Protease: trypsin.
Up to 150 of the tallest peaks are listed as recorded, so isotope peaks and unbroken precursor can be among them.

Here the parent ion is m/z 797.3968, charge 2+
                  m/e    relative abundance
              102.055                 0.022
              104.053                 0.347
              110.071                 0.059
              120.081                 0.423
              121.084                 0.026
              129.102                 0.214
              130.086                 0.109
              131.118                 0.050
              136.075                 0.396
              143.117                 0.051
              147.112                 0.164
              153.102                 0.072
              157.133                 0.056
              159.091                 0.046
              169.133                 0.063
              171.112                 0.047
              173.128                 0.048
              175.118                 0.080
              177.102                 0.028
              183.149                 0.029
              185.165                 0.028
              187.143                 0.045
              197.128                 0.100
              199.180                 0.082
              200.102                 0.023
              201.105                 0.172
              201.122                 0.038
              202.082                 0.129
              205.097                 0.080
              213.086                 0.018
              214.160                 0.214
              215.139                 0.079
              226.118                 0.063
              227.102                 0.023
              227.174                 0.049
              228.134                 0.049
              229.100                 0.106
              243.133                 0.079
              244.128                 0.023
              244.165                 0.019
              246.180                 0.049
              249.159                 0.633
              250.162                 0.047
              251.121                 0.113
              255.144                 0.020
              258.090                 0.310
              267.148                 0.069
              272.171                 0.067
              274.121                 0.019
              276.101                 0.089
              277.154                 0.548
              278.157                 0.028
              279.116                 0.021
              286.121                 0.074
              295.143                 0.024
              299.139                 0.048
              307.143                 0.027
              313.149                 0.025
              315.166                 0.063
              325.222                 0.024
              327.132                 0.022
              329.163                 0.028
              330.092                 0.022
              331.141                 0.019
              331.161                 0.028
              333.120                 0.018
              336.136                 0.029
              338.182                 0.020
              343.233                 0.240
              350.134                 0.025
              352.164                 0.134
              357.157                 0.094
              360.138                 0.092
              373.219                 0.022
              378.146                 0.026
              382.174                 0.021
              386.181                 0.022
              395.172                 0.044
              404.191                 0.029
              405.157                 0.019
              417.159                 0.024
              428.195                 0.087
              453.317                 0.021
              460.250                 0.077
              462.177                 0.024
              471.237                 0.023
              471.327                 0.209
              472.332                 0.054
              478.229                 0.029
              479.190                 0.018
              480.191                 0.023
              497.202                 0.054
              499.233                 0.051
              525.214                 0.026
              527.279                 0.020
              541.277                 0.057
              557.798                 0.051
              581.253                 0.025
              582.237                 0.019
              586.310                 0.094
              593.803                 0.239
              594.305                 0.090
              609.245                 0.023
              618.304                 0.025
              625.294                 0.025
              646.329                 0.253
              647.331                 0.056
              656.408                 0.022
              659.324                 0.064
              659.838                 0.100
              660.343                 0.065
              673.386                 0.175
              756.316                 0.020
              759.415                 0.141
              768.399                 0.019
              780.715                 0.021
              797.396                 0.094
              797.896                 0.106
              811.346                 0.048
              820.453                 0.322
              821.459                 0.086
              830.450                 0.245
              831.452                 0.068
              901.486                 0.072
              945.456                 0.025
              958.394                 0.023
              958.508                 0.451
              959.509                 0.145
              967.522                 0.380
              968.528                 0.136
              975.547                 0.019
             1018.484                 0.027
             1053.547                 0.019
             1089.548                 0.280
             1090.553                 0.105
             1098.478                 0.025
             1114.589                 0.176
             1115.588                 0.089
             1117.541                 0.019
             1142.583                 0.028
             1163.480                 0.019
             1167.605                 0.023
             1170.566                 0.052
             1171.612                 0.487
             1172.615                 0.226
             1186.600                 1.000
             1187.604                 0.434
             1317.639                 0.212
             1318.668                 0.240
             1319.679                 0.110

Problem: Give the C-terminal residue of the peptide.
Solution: K, that is, lysine.

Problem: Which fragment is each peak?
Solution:
147.11  y1 +K
246.18  y2 +V
343.23  y3 +P
471.33  y4 +K
673.39  y6 +SD
820.45  y7 +F
967.52  y8 +F
1114.59  y9 +F
557.80  y9(2+)
1171.61  y10 +G
586.31  y10(2+)
1318.67  y11 +F
659.84  y11(2+)
276.10  b3 +GSM
480.19  b5 +FG
129.10  y1-18
130.09  y1-17
325.22  y3-18
453.32  y4-18
258.09  b3-18
405.16  b4-18
462.18  b5-18
609.25  b6-18
756.32  b7-18
313.15  internal SDK-18
331.16  internal SDK
336.14  internal MFG
350.13  internal FSD
352.16  internal FGF
382.17  internal FFS
478.23  internal FSDK
497.20  internal FFSD
499.23  internal FGFF
104.05  imm M
120.08  imm F
121.08  imm F iso1
472.33  y4 iso1
660.34  y11(2+) iso1
821.46  y7 iso1
968.53  y8 iso1
1115.59  y9 iso1
1172.62  y10 iso1
1319.68  y11 iso1

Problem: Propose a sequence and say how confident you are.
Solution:
* GSMFGFFFSDKPVK (prob. 90%)

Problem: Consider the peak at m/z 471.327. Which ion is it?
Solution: The identity of the m/z 471.327 peak is y4: the last 4 residues (KPVK), charge 1+.

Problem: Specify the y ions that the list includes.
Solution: y1, y2, y3, y4, y6, y7, y8, y9, y10 and y11.

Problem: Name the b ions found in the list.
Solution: b3 and b5.

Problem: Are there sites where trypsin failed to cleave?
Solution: It has none.